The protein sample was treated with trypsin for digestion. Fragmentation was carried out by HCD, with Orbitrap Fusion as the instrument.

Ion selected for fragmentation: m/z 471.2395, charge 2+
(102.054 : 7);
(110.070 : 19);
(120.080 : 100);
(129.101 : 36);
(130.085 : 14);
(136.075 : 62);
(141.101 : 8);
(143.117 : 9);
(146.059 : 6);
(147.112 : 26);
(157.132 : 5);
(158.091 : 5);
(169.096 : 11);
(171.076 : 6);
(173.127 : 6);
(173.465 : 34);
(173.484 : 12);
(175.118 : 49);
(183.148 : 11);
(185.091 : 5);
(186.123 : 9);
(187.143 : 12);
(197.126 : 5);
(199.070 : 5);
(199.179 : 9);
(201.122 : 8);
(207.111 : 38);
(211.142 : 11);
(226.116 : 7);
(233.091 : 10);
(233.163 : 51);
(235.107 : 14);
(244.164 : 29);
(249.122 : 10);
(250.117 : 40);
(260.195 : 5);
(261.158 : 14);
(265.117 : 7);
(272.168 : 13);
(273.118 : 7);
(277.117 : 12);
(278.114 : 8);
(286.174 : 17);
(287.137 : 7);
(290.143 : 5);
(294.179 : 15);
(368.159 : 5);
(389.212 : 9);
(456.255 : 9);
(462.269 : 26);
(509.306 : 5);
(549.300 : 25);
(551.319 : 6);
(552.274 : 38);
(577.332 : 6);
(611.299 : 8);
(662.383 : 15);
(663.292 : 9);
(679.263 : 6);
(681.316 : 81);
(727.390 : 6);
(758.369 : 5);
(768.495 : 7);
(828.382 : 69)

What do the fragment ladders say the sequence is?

The precursor, m/z 471.2395 with charge state 2+, has neutral mass 940.464 Da.

y ions: C-terminus first, starting mass water plus a proton (19.018):
y1 175.118: +156.100 = R
y2 290.143: +115.025 = D
y3 389.212: +99.069 = V
y4 552.274: +163.062 = Y
y5 681.316: +129.042 = E
y6 828.382: +147.066 = F
Remainder from the last y ion to MH+: 113.09 = L/I

It matches IFEYVDR, which is 940.465 Da by calculation. The masses do not tell L from I, so that choice is not read from the ladders.

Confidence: 99%
Assignments:
- 102.054: imm E
- 120.080: imm F
- 136.075: imm Y
- 158.091: y1-NH3
- 175.118: y1
- 233.163: a2
- 249.122: FE-CO internal
- 261.158: b2
- 273.118: y2-NH3
- 277.117: FE internal
- 290.143: y2
- 389.212: y3
- 552.274: y4
- 681.316: y5
- 828.382: y6